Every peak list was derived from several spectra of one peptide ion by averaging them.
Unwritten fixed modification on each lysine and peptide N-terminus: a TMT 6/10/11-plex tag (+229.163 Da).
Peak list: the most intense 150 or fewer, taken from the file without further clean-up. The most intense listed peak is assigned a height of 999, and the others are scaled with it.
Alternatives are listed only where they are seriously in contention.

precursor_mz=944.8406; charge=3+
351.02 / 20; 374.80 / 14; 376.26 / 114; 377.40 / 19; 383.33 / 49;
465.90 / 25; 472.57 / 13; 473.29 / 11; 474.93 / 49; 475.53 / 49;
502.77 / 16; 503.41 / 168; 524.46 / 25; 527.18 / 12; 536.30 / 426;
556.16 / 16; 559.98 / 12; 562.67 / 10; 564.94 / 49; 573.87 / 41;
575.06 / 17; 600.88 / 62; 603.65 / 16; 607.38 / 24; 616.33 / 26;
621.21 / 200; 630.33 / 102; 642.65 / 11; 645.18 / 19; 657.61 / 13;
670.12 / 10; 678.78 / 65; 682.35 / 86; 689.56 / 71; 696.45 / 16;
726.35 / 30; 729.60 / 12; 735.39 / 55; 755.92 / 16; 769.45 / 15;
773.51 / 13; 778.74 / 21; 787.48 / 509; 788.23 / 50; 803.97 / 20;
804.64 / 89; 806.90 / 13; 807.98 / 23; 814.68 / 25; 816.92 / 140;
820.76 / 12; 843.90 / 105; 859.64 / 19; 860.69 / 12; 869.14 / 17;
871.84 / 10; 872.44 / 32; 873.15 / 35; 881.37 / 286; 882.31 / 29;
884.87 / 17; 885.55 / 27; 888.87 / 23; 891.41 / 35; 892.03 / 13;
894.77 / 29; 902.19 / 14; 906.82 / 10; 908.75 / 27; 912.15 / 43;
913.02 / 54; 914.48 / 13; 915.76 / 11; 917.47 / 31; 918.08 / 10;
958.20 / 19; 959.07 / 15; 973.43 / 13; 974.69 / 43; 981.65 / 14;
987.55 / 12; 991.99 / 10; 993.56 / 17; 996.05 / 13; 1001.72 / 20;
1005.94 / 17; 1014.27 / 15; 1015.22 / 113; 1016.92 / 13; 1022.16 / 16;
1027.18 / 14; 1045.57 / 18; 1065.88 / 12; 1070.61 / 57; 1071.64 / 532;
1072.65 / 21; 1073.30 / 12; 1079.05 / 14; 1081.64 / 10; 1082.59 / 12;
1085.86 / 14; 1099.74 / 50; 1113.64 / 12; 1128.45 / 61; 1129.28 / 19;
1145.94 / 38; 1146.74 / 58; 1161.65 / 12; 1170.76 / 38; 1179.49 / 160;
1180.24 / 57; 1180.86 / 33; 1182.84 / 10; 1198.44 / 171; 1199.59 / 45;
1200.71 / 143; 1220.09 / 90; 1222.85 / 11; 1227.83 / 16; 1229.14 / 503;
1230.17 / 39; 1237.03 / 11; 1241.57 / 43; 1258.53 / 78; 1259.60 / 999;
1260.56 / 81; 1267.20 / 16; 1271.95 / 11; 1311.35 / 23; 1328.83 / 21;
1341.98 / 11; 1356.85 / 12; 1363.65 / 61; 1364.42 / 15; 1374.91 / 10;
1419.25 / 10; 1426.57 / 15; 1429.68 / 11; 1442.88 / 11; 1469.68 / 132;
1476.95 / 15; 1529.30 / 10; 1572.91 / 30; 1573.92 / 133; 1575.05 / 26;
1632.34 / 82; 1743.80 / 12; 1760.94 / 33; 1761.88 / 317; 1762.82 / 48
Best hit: IEAWNSDTLPIYEPGLDDVVK
Est. probability: 99%
Alternatives: none
Calculated mass: 2831.4999 Da
Bond coverage: 12 of 20
Residues whose order the peaks leave open: I1-T8, D18-V19
Fragment assignments: 376.26 (y1), 377.40 (y1+i), 536.30 (y8²⁺), 600.88 (y9²⁺), 630.33 (b9²⁺), 678.78 (b10²⁺), 682.35 (y10²⁺), 689.56 (y4), 726.35 (b11-H2O²⁺), 735.39 (b11²⁺), 787.48 (y12²⁺), 804.64 (y5), 807.98 (b12-H2O²⁺), 816.92 (b12²⁺), 843.90 (y13²⁺), 872.44 (b13-H2O²⁺), 881.37 (b13²⁺), 885.55 (y14-H2O²⁺), 917.47 (y6), 974.69 (y7), 1015.22 (b16²⁺), 1071.64 (y8), 1179.49 (b19²⁺), 1200.71 (y9), 1220.09 (b20-H2O²⁺), 1229.14 (b20²⁺), 1241.57 (b9-H2O), 1259.60 (b9), 1260.56 (b9+i), 1363.65 (y10), 1469.68 (b11), 1573.92 (y12), 1575.05 (y12+i), 1761.88 (b13), 1762.82 (b13+i)

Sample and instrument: The sample is from Zea mays. The technique used to fragment the peptides was CID. MS2 resolution: low (0.5 m/z tolerance).